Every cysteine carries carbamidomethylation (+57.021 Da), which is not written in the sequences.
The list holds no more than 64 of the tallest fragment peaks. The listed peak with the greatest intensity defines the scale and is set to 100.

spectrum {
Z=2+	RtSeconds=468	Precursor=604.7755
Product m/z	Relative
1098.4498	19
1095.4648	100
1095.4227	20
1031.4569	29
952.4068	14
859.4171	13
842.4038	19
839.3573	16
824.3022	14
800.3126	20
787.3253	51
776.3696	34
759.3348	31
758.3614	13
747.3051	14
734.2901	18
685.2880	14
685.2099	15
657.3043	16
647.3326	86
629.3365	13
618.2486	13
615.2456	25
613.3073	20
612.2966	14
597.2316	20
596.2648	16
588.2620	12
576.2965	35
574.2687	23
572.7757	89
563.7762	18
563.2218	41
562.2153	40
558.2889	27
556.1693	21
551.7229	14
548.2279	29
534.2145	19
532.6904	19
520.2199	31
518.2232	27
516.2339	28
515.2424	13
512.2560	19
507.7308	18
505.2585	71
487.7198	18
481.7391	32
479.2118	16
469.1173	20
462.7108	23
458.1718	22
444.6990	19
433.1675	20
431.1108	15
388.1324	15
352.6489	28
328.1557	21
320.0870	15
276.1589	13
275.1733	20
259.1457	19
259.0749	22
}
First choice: LGDM[Oxidation]EAATEQK
Estimated confidence: 0.99
Mods: oxidation on M4 | Molecular formula: C48H81N13O21S | Matched intensity: 49% | Bonds covered: 6 of 10 | Measured neutral mass: 1207.536 Da
Fragment matches:
- y2, 275.1733
- int(GDM[Oxidation]), 320.0870
- b4, 433.1675
- y4, 505.2585
- y10-CH4SO^2, 516.2339
- y10^2, 548.2279
- y5-H2O, 558.2889
- b5, 562.2153
- precursor-CH4SO^2, 572.7757
- y5, 576.2965
- precursor-NH3^2, 596.2648
- b6-H2O, 615.2456
- y6-H2O, 629.3365
- y6, 647.3326
- y7-H2O, 758.3614
- y7-NH3, 759.3348
- y7, 776.3696
- b8-H2O, 787.3253
- y8-CH4SO, 859.4171
- y10-CH4SO, 1031.4569
- y10, 1095.4648

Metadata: Species: Bos taurus. Recorded for this sample: material: pool of 4 embryos; time: 4-6 cell stage. Protease used: trypsin. Instrument used: timsTOF.